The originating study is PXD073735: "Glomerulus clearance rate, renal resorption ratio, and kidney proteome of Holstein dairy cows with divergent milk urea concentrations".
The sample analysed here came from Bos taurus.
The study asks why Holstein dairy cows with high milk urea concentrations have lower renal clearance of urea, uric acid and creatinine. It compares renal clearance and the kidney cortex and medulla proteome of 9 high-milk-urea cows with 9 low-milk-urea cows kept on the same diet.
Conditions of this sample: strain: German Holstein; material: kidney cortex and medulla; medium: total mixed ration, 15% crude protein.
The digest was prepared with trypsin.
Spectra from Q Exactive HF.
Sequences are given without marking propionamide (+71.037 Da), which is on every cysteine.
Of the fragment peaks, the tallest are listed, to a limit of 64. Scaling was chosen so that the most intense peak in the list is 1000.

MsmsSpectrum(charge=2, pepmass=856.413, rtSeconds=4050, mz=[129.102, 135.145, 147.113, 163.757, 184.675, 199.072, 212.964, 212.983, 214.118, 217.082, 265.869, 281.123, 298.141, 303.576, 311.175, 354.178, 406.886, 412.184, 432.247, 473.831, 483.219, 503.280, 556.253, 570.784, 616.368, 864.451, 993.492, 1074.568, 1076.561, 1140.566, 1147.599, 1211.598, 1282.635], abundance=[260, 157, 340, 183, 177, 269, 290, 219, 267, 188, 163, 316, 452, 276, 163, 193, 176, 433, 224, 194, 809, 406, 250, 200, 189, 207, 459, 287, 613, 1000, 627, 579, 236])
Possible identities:
1) ESVNAAFEM(ox)TLAEGVK [99%]
Modified residues: oxidation on M9 | Molecular formula: C73H118N18O27S | Calculated monoisotopic mass: 1710.8135 Da | Bond coverage: 10 of 15 | Residues whose order the peaks leave open: E1-S2, V3-N4, M9-T10, E13-V15
Ions assigned: 147.113: y1; 432.247: y4; 503.280: y5; 616.368: y6; 864.451: y8; 993.492: y9; 1140.566: y10; 570.784: y10++; 1211.598: y11; 1282.635: y12; 217.082: b2; 129.102: y1-H2O; 1076.561: y10-CH4SO; 1147.599: y11-CH4SO; 199.072: b2-H2O; 298.141: b3-H2O; 412.184: b4-H2O; 483.219: b5-H2O; 214.118: int VN